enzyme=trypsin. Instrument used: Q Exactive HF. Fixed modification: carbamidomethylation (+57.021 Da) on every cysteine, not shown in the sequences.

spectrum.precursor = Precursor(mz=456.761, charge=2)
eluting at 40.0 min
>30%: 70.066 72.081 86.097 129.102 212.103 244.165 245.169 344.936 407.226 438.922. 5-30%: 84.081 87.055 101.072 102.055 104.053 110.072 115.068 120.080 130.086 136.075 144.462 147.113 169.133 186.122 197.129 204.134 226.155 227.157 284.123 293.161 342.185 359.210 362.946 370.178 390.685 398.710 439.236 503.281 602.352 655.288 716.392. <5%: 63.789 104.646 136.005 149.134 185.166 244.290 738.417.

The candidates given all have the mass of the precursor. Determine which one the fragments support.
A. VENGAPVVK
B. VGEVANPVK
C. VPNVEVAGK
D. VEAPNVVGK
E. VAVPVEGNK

Choice C (VPNVEVAGK). b and y ions that find a matching peak: 2 for A, 2 for B, 7 for C, 3 for D and 2 for E.

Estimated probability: 99%
Peak identities: imm P at 70.07; imm V at 72.08; imm K-NH3 at 84.08; imm N at 87.06; imm E at 102.06; y1-H2O at 129.10; y1-NH3 at 130.09; y1 at 147.11; a2 at 169.13; y2-H2O at 186.12; b2 at 197.13; y2 at 204.13; b3-H2O at 293.16; y8-NH3++ at 398.71; y8++ at 407.23; y5 at 503.28; y6 at 602.35; y7 at 716.39